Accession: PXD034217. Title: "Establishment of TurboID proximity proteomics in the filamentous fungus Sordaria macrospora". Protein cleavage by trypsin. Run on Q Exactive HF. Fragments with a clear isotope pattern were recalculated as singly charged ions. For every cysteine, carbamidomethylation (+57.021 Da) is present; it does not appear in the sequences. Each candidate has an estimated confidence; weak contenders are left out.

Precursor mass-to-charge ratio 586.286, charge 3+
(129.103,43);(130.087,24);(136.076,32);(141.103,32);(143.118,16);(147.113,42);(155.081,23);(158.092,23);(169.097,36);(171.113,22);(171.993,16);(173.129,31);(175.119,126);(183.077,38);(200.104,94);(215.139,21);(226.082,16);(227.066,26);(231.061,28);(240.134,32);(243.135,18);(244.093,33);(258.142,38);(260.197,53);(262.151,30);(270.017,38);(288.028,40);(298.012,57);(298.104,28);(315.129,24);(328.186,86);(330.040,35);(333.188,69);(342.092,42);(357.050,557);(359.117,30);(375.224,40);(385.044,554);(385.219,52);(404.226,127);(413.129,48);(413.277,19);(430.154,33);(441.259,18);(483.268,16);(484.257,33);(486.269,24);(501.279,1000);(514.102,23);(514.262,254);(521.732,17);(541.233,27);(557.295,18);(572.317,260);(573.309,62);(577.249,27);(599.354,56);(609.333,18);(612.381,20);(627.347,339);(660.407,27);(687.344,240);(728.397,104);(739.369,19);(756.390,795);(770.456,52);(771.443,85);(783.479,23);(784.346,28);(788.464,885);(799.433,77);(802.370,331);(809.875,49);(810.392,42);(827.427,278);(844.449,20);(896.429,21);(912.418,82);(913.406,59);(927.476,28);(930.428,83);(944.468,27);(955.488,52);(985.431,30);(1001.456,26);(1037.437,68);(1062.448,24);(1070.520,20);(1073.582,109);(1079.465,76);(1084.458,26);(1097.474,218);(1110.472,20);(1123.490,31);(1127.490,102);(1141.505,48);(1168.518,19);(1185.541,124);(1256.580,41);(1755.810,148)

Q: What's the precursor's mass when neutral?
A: 1755.836 Da, calculated as (m/z − 1.00728) × 3.

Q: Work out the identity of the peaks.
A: int AP-CO (141.103), y1-NH3 (158.092), int AP (169.097), y1 (175.119), int AQ (200.104), int EL-CO (215.139), int DD (231.061), int APA (240.134), int EL (243.135), int QD (244.093), y2 (262.151), int AQD (315.129), y3 (333.188), int QDD (359.117), b3 (385.219), y4 (404.226), y5-H2O (483.268), y5-NH3 (484.257), a4 (486.269), y5 (501.279), b4 (514.262), y6 (572.317), a5 (599.354), b5-H2O (609.333), b5 (627.347), y7 (687.344), a6 (728.397), b6-NH3 (739.369), b6 (756.390), a7 (799.433), y8 (802.370), b7 (827.427), y9-H2O (912.418), y9-NH3 (913.406), y9 (930.428), b8 (955.488), b9 (1070.520), b10-NH3 (1168.518), b10 (1185.541), b11 (1256.580)

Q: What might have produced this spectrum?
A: RVEELEAQDDAPAASR
Chance of being right: 99%

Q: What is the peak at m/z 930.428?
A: m/z 930.428 corresponds to y9, i.e. the last 9 residues (QDDAPAASR), charge 1+.

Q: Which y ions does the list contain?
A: y1, y2, y3, y4, y5, y6, y7, y8 and y9.